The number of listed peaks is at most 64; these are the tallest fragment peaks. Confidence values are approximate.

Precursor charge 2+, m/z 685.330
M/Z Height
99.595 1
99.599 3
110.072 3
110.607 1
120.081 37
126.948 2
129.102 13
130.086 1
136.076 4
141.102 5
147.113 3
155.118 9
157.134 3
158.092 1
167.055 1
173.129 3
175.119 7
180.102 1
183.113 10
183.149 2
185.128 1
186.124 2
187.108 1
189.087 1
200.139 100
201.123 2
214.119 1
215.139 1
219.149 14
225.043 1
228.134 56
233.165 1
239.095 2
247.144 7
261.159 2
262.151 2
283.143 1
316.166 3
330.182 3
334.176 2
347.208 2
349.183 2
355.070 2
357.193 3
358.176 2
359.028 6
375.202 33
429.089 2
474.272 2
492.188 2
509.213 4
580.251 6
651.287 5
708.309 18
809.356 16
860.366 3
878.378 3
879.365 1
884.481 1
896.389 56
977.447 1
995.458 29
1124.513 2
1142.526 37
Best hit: NIFVSTGAAC[+57.0215]SSR
Match probability: 0.99
Chemical formula: C56H92N18O20S; Share of listed intensity explained: 83%; Protein match: cysteine desulfurase (Cthe_1064, A3DEB7); Species: Acetivibrio thermocellus; Residues whose order the peaks leave open: N1-I2
Peak assignments:
mz,ion
120.081,Imm-F
158.092,y1-NH3
175.119,y1
187.108,int VS
189.087,int ST
200.139,a2
219.149,int FV-CO
228.134,b2
233.165,int IF-CO
247.144,int FV
261.159,int IF
262.151,y2
316.166,int FVS-H2O
334.176,int FVS
347.208,a3
349.183,y3
357.193,b3-H2O
358.176,b3-NH3
375.202,b3
474.272,b4
492.188,y4-NH3
509.213,y4
580.251,y5
651.287,y6
708.309,y7
809.356,y8
878.378,y9-H2O
879.365,y9-NH3
896.389,y9
977.447,y10-H2O
995.458,y10
1124.513,y11-H2O
1142.526,y11

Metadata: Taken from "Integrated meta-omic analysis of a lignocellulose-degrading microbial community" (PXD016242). Enzymatic digestion was performed using trypsin. Instrument used: Q Exactive. Fragmentation used: HCD.